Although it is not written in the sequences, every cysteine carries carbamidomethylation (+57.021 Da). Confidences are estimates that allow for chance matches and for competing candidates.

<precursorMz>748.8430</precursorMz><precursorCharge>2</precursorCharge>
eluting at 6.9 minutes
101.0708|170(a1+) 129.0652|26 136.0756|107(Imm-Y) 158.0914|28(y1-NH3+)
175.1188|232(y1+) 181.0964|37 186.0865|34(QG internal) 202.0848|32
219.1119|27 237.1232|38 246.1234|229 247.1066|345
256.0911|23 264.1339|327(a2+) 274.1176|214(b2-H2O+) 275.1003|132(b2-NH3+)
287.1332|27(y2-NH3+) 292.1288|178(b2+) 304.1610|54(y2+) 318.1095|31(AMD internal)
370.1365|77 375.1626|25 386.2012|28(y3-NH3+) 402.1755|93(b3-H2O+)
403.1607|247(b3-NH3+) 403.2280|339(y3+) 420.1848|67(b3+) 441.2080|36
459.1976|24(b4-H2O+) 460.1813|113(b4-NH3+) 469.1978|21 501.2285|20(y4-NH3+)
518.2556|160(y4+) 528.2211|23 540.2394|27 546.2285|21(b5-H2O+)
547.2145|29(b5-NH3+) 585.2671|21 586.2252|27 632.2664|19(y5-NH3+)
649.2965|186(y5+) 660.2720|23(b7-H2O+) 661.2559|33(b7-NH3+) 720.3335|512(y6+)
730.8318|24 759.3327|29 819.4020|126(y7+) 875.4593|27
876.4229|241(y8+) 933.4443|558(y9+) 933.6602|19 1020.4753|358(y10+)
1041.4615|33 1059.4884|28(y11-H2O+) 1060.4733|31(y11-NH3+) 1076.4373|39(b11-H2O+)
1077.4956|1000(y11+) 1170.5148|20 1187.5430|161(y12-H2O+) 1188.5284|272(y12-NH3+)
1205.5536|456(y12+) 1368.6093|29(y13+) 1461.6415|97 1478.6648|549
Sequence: QYQGSGGVAMDVER - 99%
Elemental formula: C61H97N19O23S | Monoisotopic mass: 1495.6725 Da | Explained intensity: 79% | Backbone bonds with an ion: 13 of 13 | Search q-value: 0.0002 | Observed mass: 1495.671 Da | Order taken from the database: none

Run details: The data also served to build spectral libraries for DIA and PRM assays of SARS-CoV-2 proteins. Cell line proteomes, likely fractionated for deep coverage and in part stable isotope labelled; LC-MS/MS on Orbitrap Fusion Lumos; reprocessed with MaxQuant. Digestion: trypsin. Spectrometer: Orbitrap Fusion Lumos.